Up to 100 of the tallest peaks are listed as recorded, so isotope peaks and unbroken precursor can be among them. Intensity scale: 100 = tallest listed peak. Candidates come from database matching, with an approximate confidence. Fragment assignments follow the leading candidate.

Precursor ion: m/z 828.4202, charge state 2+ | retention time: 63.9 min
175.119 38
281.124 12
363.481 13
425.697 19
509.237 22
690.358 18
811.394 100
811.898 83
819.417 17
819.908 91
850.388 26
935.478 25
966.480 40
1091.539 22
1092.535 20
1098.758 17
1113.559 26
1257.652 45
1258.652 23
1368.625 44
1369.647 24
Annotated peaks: 175.119 (y1+); 966.480 (y7+); 1113.559 (y8+); 690.358 (b5+); 850.388 (b6+); 425.697 (b6++); 1091.539 (b8+); 1368.625 (b10+); 819.417 (precursor-H2O++); 819.908 (precursor-NH3++); 1092.535 (b8+ M+1)
Proposed peptide: [+57.0215]-RESIFC[+57.0215]IQYNIR, probability 60% or RE[+57.0215]SIFC[+57.0215]IQYNIR, probability 5%
Measured neutral mass: 1654.826 Da

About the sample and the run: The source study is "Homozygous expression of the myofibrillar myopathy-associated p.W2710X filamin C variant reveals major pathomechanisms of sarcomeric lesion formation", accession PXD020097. Taxonomy: Mus musculus. Conditions of this sample: material: soleus muscle fiber sarcoplasm, laser-microdissected; extract: tryptic digest. Proteolysis: trypsin. The measurements were made on Q Exactive.